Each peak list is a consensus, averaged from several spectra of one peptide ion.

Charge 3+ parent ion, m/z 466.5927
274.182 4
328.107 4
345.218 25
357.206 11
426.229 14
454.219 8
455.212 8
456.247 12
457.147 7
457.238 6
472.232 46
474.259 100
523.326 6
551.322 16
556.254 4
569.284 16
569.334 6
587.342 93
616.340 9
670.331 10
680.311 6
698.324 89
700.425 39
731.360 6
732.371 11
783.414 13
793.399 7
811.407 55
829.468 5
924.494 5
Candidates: {"KIDDPELLEAVR": 0.99}
PTMs: none | Monoisotopic mass: 1396.7562 Da | Explained intensity: 90%
Fragment assignments: 274.182 -> y2 | 328.107 -> internal-DDP | 345.218 -> y3 | 357.206 -> b3 | 454.219 -> b4-H2O | 455.212 -> internal-DPEL | 456.247 -> y4-H2O | 457.147 -> internal-DDPE | 457.238 -> y4-NH3 | 472.232 -> b4 | 474.259 -> y4 | 569.284 -> b5 | 569.334 -> y5-H2O | 587.342 -> y5 | 670.331 -> a6 | 680.311 -> b6-H2O | 698.324 -> b6 | 700.425 -> y6 | 783.414 -> a7 | 793.399 -> b7-H2O | 811.407 -> b7 | 829.468 -> y7 | 924.494 -> b8

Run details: The biological source of the sample is Zea mays. Fragmented by CID.